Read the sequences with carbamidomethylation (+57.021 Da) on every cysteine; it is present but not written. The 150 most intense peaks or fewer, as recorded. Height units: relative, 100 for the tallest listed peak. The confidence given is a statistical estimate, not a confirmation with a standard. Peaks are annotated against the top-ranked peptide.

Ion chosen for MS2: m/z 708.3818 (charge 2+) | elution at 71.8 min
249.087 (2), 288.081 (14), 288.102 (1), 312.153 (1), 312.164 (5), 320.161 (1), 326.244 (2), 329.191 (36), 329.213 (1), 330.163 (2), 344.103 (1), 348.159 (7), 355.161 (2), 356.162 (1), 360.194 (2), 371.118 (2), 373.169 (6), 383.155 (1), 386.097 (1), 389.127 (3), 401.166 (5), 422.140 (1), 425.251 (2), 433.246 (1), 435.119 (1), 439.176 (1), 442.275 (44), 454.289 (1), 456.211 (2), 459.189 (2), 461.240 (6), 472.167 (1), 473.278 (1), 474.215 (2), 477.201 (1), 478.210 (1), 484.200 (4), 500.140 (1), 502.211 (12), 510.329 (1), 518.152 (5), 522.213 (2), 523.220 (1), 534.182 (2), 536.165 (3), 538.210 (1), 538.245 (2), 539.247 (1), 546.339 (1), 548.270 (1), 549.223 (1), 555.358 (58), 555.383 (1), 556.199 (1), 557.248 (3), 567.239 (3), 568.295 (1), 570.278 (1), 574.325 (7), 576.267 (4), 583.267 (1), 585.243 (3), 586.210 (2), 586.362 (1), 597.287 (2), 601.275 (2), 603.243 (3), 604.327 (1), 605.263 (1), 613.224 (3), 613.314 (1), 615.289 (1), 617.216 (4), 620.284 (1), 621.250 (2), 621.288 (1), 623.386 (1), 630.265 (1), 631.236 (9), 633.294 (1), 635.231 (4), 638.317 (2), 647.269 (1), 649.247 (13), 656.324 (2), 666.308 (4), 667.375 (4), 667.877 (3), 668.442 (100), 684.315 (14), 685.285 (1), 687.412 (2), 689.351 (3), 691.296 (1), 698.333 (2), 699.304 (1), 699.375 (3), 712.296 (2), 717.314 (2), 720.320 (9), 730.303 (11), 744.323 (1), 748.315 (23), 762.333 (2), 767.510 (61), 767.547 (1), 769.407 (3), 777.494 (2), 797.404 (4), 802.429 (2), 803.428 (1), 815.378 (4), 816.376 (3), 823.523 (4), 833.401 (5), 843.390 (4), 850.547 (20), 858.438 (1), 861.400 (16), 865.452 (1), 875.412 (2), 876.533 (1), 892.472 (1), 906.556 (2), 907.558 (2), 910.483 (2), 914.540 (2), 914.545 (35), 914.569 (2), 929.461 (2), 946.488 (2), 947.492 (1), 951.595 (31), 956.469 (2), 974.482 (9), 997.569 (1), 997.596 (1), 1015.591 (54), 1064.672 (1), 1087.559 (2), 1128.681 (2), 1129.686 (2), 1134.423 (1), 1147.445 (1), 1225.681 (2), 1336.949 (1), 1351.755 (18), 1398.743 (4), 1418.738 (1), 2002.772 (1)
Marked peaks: y6 = 668.442, y7 = 767.510, y5 = 555.358, y9 = 1015.591, y4 = 442.275, y3 = 329.191, y8 = 914.545, y9-CH4SO = 951.595, b7 = 748.315, y8-CH4SO = 850.547, b8 = 861.400, b7-CH4SO = 684.315, b3 = 288.081, b6 = 649.247, b5 = 502.211, b7-H2O = 730.303, b6-H2O = 631.236, b9 = 974.482, a7 = 720.320, int(TM(ox)V) = 348.159, int(ITM(ox)V) = 461.240, a4 = 373.169, y3-NH3 = 312.164, a8 = 833.401, b4 = 401.166, b8-H2O = 843.390, b5-H2O = 484.200, b8-CH4SO = 797.404, precursor-H2O++ = 699.375, a6 = 621.250, a5 = 474.215, a9 = 946.488, y4-NH3 = 425.251, b9-H2O = 956.469, b10 = 1087.559, y10 13C = 1129.686, y10 = 1128.681, y11-H2O = 1225.681, b9-CH4SO = 910.483, int(M(ox)VI) = 360.194, int(DIT) = 330.163, int(TM(ox)) = 249.087, int(VII) = 326.244, a9 13C = 947.492, y10-CH4SO = 1064.672, int(DITM(ox)) = 477.201, b4-H2O = 383.155, int(DIT-H2O) = 312.153, int(M(ox)VII) = 473.278
Rank 1: GDDITM(ox)VIILPGR
Est. probability: 99%
Modifications: oxidation on M6
Mass error: +0.0 ppm
Protein: Antithrombin-III (serpinc1, A0A8D0D527)
Residues: 292-304
Precursor neutral mass: 1414.749 Da
Order not fixed by the main ion series: G1-D3, P11-R13

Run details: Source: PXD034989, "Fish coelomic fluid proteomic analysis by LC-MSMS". enzyme=trypsin. The instrument was timsTOF Pro.